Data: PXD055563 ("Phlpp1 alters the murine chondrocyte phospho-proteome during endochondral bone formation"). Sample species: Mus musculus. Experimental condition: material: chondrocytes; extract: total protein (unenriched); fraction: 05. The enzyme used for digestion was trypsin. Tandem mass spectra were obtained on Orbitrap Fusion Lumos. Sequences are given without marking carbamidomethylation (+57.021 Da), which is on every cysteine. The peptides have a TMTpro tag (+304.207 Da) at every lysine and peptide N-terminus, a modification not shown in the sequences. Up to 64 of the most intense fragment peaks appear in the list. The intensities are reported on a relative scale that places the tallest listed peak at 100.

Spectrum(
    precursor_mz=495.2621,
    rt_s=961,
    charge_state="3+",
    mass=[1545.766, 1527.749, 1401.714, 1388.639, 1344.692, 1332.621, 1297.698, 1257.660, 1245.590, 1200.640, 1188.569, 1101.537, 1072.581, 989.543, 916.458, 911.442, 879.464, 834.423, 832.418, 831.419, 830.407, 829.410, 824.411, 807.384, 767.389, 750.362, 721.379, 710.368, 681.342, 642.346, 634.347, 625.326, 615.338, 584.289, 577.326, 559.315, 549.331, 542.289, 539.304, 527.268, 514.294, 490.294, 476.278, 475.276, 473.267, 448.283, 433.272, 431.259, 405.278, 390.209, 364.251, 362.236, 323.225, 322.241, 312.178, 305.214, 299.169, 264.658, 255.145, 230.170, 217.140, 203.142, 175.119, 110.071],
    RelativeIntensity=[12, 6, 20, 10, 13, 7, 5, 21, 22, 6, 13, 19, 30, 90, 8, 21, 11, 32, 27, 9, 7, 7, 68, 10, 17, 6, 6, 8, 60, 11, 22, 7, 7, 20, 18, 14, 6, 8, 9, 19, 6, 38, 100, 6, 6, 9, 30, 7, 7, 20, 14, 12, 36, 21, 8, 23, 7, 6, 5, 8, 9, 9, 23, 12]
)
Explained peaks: y1 = 175.12, y2 = 312.18, y4 = 539.30, y6 = 710.37, y7 = 767.39, y8 = 824.41, y9 = 911.44, b1 = 362.24, b2 = 476.28, b7 = 831.42, y7-17 = 750.36, y8-17 = 807.38, b4-18 = 642.35, a2 = 448.28, immonium H = 110.07, tag ion = 305.21
Assignment: GNPSGGGNVQHR
Probability correct: 99%
Not ruled out: n/a
PTMs: only the fixed ones
Theoretical neutral mass: 1482.7612 Da
Precursor error: +2.2 ppm
Organism: Mus musculus
Residues whose order the peaks leave open: V9-Q10